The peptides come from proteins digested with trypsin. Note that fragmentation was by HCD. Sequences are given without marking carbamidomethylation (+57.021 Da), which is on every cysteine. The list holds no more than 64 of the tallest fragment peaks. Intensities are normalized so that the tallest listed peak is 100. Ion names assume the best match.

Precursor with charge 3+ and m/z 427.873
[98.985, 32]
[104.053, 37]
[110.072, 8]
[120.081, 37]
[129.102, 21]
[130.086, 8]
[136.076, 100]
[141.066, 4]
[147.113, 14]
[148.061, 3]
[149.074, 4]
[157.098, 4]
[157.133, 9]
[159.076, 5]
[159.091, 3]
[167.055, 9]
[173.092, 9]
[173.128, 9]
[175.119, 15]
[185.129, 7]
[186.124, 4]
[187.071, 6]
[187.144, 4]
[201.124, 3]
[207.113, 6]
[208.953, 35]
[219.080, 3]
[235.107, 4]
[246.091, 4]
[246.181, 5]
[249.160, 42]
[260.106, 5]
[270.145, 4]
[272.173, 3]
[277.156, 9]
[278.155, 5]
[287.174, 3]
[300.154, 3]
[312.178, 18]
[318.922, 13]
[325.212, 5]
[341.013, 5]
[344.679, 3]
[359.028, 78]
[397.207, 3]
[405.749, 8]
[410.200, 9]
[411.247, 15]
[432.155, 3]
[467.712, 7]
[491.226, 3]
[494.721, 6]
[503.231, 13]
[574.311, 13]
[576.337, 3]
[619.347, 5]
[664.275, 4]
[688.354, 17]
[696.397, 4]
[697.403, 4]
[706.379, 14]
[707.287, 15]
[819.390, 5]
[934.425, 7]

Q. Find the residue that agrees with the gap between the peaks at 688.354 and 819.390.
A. The peaks are 131.036 apart, matching methionine (M) with residue mass 131.040.

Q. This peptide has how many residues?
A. 10 amino acid residues.

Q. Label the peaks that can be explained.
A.
ion	m/z
y1+ +R	175.119
y2+ +H	312.178
y3+ +V	411.247
y4+ +Y	574.311
y5+ +N	688.354
y5++	344.679
y6+ +M	819.390
y6++	410.200
y7+ +D	934.425
y7++	467.712
y8++ +A	503.231
b2+ +YL	277.156
y8-NH3++	494.721
a2+	249.160
internal LA-CO	157.133
internal AD-CO	159.076
internal LA	185.129
internal AD	187.071
internal MN	246.091
internal LAD	300.154
internal ADMN	432.155
immonium M	104.053
immonium H	110.072
immonium Y	136.076

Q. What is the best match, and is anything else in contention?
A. YLADMNYVHR
Confidence: 90%

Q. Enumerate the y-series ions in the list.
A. y1, y2, y3, y4, y5, y6, y7 and y8.

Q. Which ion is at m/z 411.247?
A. The identity of the m/z 411.247 peak is y3+: the last 3 residues (VHR), charge 1+.